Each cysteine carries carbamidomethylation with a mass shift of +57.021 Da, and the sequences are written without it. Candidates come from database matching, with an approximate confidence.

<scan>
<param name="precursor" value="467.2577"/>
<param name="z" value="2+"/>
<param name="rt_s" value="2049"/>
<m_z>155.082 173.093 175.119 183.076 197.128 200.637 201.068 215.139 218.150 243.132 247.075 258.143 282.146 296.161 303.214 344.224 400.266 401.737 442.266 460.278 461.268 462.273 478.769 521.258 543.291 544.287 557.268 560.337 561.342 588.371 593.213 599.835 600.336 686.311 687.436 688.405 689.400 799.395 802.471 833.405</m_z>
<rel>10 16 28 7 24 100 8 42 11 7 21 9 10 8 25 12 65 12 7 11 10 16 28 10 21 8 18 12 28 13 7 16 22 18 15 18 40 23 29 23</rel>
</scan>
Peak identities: {"218.150": "y2", "247.075": "b2", "344.224": "y6++", "401.737": "y7++", "442.266": "y4-H2O", "460.278": "y4", "588.371": "y5", "687.436": "y6", "802.471": "y7"}
Best hit: MDVKEIAK (99%)
Elemental formula: C40H72N10O13S
Precursor mass error: +0.8 ppm
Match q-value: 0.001
Species: Aquifex aeolicus
Residues whose order the peaks leave open: E5-I6, A7-K8

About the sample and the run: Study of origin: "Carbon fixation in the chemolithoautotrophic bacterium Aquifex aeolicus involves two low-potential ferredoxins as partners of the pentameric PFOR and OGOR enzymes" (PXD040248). The sample under study is from Aquifex aeolicus. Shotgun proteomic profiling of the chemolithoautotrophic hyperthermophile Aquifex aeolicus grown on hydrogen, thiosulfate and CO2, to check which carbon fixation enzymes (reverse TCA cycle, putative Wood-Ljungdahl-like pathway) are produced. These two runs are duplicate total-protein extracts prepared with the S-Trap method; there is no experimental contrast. Digestion: trypsin. The peptide ions were fragmented by HCD; the mass spectrometer was Q Exactive.